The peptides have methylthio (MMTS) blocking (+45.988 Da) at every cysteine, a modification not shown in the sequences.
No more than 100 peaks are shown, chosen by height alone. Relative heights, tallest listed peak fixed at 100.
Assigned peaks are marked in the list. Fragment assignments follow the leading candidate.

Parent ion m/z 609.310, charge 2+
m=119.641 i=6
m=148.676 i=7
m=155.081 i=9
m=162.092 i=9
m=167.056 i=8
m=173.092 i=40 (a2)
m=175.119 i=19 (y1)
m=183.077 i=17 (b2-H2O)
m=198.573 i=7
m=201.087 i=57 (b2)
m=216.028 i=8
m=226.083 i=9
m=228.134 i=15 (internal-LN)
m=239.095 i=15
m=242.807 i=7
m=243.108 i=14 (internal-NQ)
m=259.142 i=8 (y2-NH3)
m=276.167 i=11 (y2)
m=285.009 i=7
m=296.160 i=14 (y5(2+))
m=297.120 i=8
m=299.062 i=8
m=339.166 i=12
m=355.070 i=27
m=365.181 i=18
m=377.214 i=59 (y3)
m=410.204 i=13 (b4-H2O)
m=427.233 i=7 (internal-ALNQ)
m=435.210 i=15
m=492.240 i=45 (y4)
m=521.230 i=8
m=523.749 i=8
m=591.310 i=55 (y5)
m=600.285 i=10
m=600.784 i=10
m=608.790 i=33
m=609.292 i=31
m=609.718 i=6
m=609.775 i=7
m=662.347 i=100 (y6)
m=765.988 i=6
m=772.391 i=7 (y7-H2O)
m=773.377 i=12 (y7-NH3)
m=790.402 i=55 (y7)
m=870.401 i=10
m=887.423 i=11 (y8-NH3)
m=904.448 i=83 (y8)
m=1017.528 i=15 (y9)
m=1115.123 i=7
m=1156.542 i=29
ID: EALNQAVN[Deamidated]TTR
Chance of being right: 0.99
Elemental formula: C49H84N16O20
Matched intensity: 66%
Bonds covered: 9 of 10
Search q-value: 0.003
Order not fixed by the main ion series: E1-A2

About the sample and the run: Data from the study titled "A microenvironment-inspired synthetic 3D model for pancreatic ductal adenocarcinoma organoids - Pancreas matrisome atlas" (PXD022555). Species: Mus musculus. Experimental condition: strain: C57BL/6; material: pancreas; health: normal; extract: extracellular matrix proteins. Digest: trypsin. Spectra were acquired on Q Exactive HF-X.